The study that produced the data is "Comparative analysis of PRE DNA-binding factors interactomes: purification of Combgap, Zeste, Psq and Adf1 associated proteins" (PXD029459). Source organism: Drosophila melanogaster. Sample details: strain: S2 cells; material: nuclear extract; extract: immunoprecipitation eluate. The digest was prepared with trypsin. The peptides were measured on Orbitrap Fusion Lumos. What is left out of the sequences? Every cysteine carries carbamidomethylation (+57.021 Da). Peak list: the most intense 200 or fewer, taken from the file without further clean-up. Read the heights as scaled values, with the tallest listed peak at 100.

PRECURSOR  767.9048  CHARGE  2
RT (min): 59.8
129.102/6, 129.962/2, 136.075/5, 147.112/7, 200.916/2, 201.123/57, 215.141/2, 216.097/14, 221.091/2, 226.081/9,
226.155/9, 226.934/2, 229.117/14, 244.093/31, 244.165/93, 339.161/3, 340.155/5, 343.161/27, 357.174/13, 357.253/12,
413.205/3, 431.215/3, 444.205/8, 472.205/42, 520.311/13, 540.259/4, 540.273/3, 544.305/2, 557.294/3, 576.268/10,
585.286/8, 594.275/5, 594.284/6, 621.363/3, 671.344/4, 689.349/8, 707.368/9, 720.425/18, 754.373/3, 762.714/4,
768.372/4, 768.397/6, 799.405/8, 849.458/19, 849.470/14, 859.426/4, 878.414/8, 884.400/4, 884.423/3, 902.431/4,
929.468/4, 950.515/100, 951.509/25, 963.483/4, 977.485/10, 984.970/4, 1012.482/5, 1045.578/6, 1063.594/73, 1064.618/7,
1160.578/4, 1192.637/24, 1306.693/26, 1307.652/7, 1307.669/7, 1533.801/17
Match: DINELTESIYIPK (confident)
Modified residues: none
Chemical formula: C69H111N15O24
Theoretical neutral mass: 1533.7926 Da
Precursor error: +1.6 ppm
Intensity explained: 74%
Cleavages seen: 10 of 12
Protein: V-type proton ATPase catalytic subunit A isoform 2 (Vha68-2, Q27331)
Observed mass: 1533.795 Da
Stretches of unproven order: D1-I2, S8-I9
Explained peaks: y1-18 at 129.102 | immonium Y at 136.075 | y1 at 147.112 | a2 at 201.123 | int(LT) at 215.141 | int(NE-28) at 216.097 | int(NE-18) at 226.081 | y2-18 at 226.155 | b2 at 229.117 | int(NE) at 244.093 | y2 at 244.165 | b3 at 343.161 | int(INE) at 357.174 | y3 at 357.253 | int(LTES) at 431.215 | a4 at 444.205 | b4 at 472.205 | y4 at 520.311 | a5 at 557.294 | b5 at 585.286 | y6 at 720.425 | y7 at 849.470 | b8-18 at 884.400 | y8 at 950.515 | y9-18 at 1045.578 | y9 at 1063.594 | y10 at 1192.637 | y11 at 1306.693